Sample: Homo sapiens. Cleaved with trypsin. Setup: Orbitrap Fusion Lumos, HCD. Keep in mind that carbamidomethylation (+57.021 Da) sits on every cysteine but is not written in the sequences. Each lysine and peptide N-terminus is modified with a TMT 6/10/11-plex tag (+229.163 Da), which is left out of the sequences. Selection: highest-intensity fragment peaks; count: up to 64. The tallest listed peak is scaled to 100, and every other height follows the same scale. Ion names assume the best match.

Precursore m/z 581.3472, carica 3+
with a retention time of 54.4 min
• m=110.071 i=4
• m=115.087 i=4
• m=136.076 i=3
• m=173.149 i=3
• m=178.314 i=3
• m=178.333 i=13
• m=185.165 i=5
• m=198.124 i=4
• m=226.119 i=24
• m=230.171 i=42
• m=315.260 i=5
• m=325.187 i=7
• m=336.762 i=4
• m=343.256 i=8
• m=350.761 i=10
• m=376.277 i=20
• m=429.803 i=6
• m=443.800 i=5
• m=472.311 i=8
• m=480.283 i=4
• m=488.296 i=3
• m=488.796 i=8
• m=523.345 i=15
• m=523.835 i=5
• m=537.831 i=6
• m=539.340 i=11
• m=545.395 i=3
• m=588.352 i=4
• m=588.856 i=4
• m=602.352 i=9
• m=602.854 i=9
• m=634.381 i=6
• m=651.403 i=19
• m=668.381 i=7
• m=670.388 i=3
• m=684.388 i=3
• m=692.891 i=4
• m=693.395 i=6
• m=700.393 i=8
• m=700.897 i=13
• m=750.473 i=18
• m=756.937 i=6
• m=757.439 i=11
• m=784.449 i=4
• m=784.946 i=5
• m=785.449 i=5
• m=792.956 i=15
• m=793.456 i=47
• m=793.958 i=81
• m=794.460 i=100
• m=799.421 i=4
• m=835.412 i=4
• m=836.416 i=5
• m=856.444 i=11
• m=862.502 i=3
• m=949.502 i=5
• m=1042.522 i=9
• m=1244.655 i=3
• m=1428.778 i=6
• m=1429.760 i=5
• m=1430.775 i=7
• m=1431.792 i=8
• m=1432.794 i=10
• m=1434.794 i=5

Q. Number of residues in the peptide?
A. Length: 8 residues.

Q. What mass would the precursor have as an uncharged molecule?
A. Result 1741.020 Da; calc: (m/z − 1.00728) × 3.

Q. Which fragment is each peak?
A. 376.28 [y1 +K], 539.34 [y2 +Y], 668.38 [y3 +E], 799.42 [y4 +M], 856.44 [y5 +G], 1042.52 [y6 +W], 700.39 [y7(2+) +K], 343.26 [b1 +L], 350.76 [b2(2+) +K], 443.80 [b3(2+) +W], 472.31 [b4(2+) +G], 537.83 [b5(2+) +M], 602.35 [b6(2+) +E], 315.26 [a1], 136.08 [immonium Y], 230.17 [cleaved tag], 602.85 [b6(2+)+i], 700.90 [y7(2+)+i]

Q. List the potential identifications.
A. LKWGMEYK
Conf.: 0.99
Lower-ranked matches: none

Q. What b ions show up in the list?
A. b1, b2, b3, b4, b5 and b6.

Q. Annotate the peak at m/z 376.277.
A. m/z 376.277 represents y1, namely the last residue (K), charge 1+.